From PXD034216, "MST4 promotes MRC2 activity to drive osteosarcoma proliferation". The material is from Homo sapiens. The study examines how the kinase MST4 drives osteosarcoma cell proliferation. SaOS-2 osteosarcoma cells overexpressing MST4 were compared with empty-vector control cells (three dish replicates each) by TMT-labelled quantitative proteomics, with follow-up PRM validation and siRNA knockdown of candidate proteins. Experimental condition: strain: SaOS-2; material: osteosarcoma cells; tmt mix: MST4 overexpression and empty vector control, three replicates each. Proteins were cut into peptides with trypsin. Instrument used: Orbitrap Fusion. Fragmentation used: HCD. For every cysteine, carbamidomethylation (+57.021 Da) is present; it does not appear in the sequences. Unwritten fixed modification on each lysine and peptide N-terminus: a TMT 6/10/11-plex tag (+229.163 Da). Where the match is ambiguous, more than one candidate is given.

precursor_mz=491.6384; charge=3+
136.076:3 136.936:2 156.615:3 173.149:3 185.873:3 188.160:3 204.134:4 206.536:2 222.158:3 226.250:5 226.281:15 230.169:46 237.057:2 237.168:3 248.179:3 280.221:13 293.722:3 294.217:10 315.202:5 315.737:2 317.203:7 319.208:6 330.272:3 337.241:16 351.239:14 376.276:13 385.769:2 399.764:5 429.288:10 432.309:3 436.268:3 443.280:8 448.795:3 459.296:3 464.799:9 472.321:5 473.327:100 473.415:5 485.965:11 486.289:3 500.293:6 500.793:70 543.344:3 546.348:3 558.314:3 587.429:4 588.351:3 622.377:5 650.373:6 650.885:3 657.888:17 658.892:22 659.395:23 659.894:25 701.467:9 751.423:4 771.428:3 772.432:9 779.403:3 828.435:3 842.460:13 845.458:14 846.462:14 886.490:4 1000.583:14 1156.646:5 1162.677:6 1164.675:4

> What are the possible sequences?
1. KNPSDPK | high

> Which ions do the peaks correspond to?
376.276 → y1
473.327 → y2
237.168 → y2^2+
588.351 → y3
772.432 → y5
886.490 → y6
587.429 → b1
294.217 → b1^2+
701.467 → b2
351.239 → b2^2+
399.764 → b3^2+
443.280 → b4^2+
1000.583 → b5
500.793 → b5^2+
485.965 → parent-NH3^3+
230.169 → cleaved tag

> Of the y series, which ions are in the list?
y1, y2, y3, y5 and y6.

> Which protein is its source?
Delta(14)-sterol reductase LBR (LBR, Q14739), residues 513 to 519.

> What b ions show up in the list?
b1, b2, b3, b4 and b5.

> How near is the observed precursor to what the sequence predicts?
Compared with the calculated m/z (491.6395), the error amounts to -2.3 ppm.